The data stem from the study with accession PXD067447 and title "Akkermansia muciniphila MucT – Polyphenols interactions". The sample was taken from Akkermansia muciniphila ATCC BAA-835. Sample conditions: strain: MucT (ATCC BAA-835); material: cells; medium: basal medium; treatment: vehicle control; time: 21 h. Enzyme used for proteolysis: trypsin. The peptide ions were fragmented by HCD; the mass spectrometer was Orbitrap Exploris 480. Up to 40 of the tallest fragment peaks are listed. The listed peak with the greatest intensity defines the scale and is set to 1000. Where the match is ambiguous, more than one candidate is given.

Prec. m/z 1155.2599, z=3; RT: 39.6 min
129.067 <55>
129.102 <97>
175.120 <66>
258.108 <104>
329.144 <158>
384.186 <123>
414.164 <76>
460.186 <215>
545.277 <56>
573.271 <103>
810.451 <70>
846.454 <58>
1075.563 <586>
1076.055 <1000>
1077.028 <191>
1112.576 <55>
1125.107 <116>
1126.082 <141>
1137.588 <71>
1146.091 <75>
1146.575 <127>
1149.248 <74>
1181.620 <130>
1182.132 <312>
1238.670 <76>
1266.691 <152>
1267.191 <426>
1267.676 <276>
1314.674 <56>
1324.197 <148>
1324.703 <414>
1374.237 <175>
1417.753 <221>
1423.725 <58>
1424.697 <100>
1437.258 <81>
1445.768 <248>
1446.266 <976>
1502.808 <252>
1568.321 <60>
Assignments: no assignments
Peptide call: unassigned
Observed mass: 3462.758 Da